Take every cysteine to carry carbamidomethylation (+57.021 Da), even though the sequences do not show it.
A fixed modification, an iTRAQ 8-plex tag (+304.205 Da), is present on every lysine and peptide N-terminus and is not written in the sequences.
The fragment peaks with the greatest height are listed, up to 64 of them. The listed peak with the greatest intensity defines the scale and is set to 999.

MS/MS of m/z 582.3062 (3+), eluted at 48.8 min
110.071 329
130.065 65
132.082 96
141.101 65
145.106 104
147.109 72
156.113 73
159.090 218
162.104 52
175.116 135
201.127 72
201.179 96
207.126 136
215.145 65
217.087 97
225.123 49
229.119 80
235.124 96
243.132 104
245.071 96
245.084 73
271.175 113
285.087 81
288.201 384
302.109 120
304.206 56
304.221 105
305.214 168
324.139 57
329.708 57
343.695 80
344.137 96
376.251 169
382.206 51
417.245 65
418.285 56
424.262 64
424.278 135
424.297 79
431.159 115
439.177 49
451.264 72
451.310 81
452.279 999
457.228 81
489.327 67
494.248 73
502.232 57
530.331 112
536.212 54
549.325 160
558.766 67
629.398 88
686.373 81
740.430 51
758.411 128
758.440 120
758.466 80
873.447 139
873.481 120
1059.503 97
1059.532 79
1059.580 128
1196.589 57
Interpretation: FPHWDEVLELR [firm, 99%]
Mods: only the fixed ones
Monoisotopic mass: 1743.9251 Da
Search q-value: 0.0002
Protein match: RAS protein activator like 1 (Rasal1, D3ZHY9)
Protein positions: 177-187
Species: Rattus norvegicus
Order taken from the database: none
Labelled peaks: 452.279 b1 | 288.201 y2 | 110.071 H immonium | 159.090 W immonium | 549.325 b2 | 175.116 y1 | 424.278 a1 | 758.440 y6 | 302.109 internal WD | 873.481 y7 | 271.175 y2-NH3 | 530.331 y4 | 243.132 internal LE | 629.398 y5 | 457.228 internal DEVL | 686.373 b3 | 343.695 b3 2+ | 1059.532 y8 | 494.248 b5 2+ | 558.766 b6 2+ | 417.245 y3 | 1196.589 y9 | 740.430 y6-H2O | 225.123 internal LE-H2O

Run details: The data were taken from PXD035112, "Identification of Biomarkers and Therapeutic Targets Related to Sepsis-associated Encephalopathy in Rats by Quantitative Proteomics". Source organism: Rattus norvegicus. The study looks for brain proteins altered in sepsis-associated encephalopathy in a rat model. Rats got cecal ligation and puncture (CLP) or sham surgery, whole brains were taken 24 h later, and pooled brain lysates from both groups were compared by isobaric-labelled quantitative proteomics. The digestion used trypsin. These spectra were measured on TripleTOF 5600.